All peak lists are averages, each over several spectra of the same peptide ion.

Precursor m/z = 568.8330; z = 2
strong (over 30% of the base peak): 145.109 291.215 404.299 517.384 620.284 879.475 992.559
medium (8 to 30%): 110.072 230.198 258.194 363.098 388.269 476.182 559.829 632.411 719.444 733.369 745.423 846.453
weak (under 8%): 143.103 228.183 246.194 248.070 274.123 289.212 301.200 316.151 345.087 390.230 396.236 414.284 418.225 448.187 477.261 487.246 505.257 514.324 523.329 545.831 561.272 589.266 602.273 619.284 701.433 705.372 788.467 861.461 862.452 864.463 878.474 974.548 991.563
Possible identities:
  [+144.1021]-LC[+57.0215]SDILK[+144.1021], very strong
PTMs: an iTRAQ 4-plex tag on the N-terminus, carbamidomethylation on C2 and an iTRAQ 4-plex tag on K7
Calculated mass: 1135.6515 Da
Species: Plasmodium falciparum
Peak annotations: 145.109 = cleaved tag | 230.198 = a1 | 248.070 = int C[+57.0215]S | 258.194 = b1 | 291.215 = y1 | 316.151 = int SDI | 345.087 = int C[+57.0215]SD-H2O | 363.098 = int C[+57.0215]SD | 390.230 = a2 | 404.299 = y2 | 418.225 = b2 | 476.182 = int C[+57.0215]SDI | 477.261 = a3 | 487.246 = b3-H2O | 505.257 = b3 | 517.384 = y3 | 559.829 = precursor-H2O++ | 602.273 = b4-H2O | 620.284 = b4 | 632.411 = y4 | 701.433 = y5-H2O | 705.372 = a5 | 719.444 = y5 | 733.369 = b5 | 846.453 = b6 | 861.461 = y6-H2O | 862.452 = y6-NH3 | 879.475 = y6

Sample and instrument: Organism(s): Plasmodium falciparum. Ions fragmented via HCD.